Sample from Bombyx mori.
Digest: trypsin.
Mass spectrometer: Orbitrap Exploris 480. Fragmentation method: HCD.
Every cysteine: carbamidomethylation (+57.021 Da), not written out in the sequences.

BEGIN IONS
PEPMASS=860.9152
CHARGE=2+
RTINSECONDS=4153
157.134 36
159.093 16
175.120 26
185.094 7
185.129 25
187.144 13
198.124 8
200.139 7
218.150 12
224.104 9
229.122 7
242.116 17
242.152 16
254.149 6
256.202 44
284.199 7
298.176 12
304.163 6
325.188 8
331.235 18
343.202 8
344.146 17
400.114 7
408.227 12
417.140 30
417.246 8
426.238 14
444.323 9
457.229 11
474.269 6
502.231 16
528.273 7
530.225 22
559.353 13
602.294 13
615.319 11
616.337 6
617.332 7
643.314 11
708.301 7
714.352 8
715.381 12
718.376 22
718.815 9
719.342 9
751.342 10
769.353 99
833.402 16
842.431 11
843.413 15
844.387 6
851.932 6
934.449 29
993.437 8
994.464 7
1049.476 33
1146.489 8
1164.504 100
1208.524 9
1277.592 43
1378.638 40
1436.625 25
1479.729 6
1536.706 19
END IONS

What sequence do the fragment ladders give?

At charge 2+, a precursor m/z of 860.9152 gives a neutral mass of 1719.816 Da.

y series, C-terminal end first, starting from the mass of water plus a proton (19.018):
y1 175.120: +156.102 = R
y2 304.163: +129.043 = E
y3 417.246: +113.083 = L/I
y5 617.332: +200.086 = a gap (could be A + E, in either order)
y6 718.376: +101.044 = T
y7 833.402: +115.026 = D
y8 934.449: +101.047 = T
y9 1049.476: +115.027 = D
y10 1164.504: +115.028 = D
y11 1277.592: +113.088 = L/I
y12 1378.638: +101.046 = T
y14 1536.706: +158.068 = a gap (could be A + S, or G + T, in either order)
Interval from the last y ion to the full peptide (MH+): 184.12 = a gap (could be A + L/I, in either order)

Start at 1.007 (a proton) and follow the b series from the N-terminus:
b2 185.129: +184.122 = a gap (could be A + L/I, in either order)
b3 242.152: +57.023 = G
b4 343.202: +101.050 = T

Putting the steps together: [184.122]GTTLDDTDT[200.086]LER. This is not a full sequence. L = Leu or Ile.

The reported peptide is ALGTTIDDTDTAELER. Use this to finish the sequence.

The gap of 184.122 is AL, calculated 184.121.
The gap of 200.086 is AE, calculated 200.080.
Whole peptide: calculated 1719.816 Da, measured 1719.816.

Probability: 99%
Ions assigned: y(1) +R (175.120), y(2) +E (304.163), y(3) +L (417.246), y(5) +AE (617.332), y(6) +T (718.376), y(7) +D (833.402), y(8) +T (934.449), y(9) +D (1049.476), y(10) +D (1164.504), y(11) +I (1277.592), y(12) +T (1378.638), y(14) +GT (1536.706), b(2) +AL (185.129), b(3) +G (242.152), b(4) +T (343.202), y(4)-H2O (528.273), y(10)-H2O (1146.489), b(4)-H2O (325.188), b(5)-H2O (426.238), a(2) (157.134), int IDD (344.146)